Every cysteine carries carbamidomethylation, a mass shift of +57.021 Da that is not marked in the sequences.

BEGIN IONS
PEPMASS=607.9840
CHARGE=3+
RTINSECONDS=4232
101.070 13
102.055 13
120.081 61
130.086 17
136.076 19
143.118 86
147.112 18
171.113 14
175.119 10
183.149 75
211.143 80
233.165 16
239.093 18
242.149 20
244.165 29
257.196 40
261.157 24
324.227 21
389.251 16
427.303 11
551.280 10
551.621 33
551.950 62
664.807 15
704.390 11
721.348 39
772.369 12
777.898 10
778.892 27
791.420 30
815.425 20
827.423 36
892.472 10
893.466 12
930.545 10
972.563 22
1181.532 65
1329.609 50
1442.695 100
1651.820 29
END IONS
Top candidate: GLPLLFCETSSLDKNK
Confidence in the match: 99%
Runners-up: nothing close
Mods: only the fixed ones
Error: -2.2 ppm
Intensity explained: 41%
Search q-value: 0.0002
Organism: Drosophila melanogaster
Neutral mass: 1820.930 Da
Order taken from the database: G1-L2, C7-E8, S11-D13
Peak annotations:
147.11  y1
261.16  y2
389.25  y3
704.39  y6
791.42  y7
892.47  y8
1181.53  y10
664.81  y11^2
721.35  y12^2
777.90  y13^2
1651.82  y14
551.28  y14^3
171.11  b2
130.09  y1-NH3
143.12  a2
324.23  int LPL
102.06  E immonium
120.08  F immonium

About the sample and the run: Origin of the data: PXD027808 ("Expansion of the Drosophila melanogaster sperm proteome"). The sample derives from Drosophila melanogaster. Sperm in LDS buffer with reducing agent, 1D SDS-PAGE, in-gel trypsin digestion; nano C18 EASY-spray column, 120 min acetonitrile gradient; Q Exactive, data-dependent Top 20 MS/MS. Proteolysis was carried out with trypsin. Measurements were performed with Q Exactive as the instrument.